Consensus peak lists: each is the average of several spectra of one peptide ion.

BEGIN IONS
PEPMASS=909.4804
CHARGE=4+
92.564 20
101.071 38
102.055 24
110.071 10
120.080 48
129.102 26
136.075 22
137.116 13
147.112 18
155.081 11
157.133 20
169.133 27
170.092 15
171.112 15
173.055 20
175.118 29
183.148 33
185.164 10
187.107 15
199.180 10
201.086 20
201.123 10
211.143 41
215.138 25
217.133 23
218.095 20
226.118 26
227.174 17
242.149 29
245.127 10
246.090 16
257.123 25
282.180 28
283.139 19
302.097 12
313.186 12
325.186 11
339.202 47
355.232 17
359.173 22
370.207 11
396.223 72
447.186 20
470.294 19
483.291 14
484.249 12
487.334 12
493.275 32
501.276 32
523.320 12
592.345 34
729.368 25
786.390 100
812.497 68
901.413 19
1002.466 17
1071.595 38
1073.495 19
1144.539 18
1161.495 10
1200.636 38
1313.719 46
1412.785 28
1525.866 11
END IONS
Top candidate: GDEAGDQLLSDALALEAAGAQLLVLEC[Carbamidomethyl]VPVELAKR
P(correct): 90%
Other possibilities: none close
Mods: carbamidomethylation on C27
Chemical formula: C157H264N42O54S
Share of listed intensity explained: 27%
From protein: 3-methyl-2-oxobutanoate hydroxymethyltransferase (panB, P31057)
Residues: 156-190
Protein's organism: Escherichia coli
Residues whose order the peaks leave open: G1-D2, A4-L22, C27-V28, P29-E31, L32-K34
Explained peaks:
812.50  y7
1313.72  y11
1200.64  y10
101.07  imm Q
1071.60  y9
175.12  y1
1412.79  y12
257.12  GAQ internal
102.06  imm E
173.06  b2
355.23  QLL internal
302.10  b3
487.33  y4
313.19  AQL internal
1525.87  y13
370.21  GAQL internal

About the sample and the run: The sample comes from Escherichia coli. MS2 fragmentation method: HCD.